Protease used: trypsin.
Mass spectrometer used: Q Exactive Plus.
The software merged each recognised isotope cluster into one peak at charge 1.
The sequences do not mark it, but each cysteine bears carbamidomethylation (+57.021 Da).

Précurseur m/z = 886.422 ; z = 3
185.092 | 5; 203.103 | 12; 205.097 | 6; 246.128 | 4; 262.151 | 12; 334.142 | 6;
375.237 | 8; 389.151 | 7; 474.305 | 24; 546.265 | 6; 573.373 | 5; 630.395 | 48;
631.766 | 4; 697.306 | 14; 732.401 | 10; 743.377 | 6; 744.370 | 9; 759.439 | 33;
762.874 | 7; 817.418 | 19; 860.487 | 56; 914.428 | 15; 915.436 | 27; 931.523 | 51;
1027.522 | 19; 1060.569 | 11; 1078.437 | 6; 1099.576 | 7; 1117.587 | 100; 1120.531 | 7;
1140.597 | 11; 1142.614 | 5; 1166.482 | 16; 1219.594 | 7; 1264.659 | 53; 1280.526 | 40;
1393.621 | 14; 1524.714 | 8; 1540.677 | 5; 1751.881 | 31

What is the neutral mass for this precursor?
Evaluating 3 × (m/z − 1.00728) gives 2656.244 Da.

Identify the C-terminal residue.
R (arginine).

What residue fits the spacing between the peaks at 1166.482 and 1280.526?
The gap amounts to 114.044; the matching residue is asparagine (N) at residue mass 114.043.

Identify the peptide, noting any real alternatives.
TTTEKPDYDDNLFGEATEGVVISR - 99%

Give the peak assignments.
262.151 (y2), 375.237 (y3), 474.305 (y4), 573.373 (y5), 630.395 (y6), 759.439 (y7), 860.487 (y8), 931.523 (y9), 1060.569 (y10), 1117.587 (y11), 1264.659 (y12), 203.103 (b2), 1166.482 (b10), 1280.526 (b11), 1393.621 (b12), 697.306 (b12^2), 1540.677 (b13), 1099.576 (y11-H2O), 185.092 (b2-H2O), 631.766 (b11-H2O^2), 205.097 (internal FG), 334.142 (internal FGE)